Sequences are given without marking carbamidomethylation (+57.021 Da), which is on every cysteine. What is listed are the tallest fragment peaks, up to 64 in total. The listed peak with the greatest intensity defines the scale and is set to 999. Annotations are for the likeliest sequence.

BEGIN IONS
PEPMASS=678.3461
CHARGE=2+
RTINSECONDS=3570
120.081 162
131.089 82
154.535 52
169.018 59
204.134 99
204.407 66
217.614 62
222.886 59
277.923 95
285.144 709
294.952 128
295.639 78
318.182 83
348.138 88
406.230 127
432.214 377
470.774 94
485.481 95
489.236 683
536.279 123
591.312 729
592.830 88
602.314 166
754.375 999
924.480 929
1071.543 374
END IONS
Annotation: {"y(2) +GK": 204.134, "y(4) +TT": 406.230, "y(6) +GQ": 591.312, "y(7) +Y": 754.375, "y(9) +GL": 924.480, "y(10) +F": 1071.543, "y(10) 2+": 536.279, "b(2) +(ac)-EI": 285.144, "b(3) +F": 432.214, "b(4) +G": 489.236, "b(5) +L": 602.314, "internal IFG": 318.182, "imm(F)": 120.081}
Best hit: (ac)-EIFGLYGQTTGK 99%
Modifications: acetylation on the N-terminus
Molecular formula: C62H94N14O20
Precursor mass error: +0.6 ppm
Matched intensity: 84%
Backbone bonds with an ion: 7 of 11
Protein: Small COPII coat GTPase SAR1A (SAR1A, Q9NR31)
Species: Homo sapiens
Measured neutral mass: 1354.678 Da

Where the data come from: Sample: Homo sapiens. Enzyme: trypsin. Acquired with HCD fragmentation.